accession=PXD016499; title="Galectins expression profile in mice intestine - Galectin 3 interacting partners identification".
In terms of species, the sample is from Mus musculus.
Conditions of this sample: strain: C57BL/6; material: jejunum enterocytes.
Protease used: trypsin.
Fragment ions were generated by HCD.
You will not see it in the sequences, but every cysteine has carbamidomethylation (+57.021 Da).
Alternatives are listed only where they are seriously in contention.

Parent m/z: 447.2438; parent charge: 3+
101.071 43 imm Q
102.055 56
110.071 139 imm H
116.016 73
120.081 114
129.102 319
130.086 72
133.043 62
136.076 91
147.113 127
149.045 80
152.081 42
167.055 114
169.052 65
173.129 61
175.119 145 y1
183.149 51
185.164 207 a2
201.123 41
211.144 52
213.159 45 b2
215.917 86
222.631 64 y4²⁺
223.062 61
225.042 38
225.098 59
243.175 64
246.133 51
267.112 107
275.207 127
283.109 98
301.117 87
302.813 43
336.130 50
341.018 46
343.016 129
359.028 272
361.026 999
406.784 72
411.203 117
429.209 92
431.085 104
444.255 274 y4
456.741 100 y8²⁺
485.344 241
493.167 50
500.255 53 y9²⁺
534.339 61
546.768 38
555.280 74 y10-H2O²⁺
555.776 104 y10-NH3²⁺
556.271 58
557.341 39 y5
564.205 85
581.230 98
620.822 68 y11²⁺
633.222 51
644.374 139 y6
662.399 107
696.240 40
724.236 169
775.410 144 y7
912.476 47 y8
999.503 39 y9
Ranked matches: {"VLQSHMSLPATR": "very high"}
Molecular formula: C57H98N18O17S
Theoretical neutral mass: 1338.7078 Da
Precursor error: +1.3 ppm
Matched intensity: 25%
Bonds covered: 9 of 11
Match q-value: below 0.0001
Protein match: AP-1 complex subunit gamma-like 2 (Ap1g2, O88512)
Observed mass: 1338.710 Da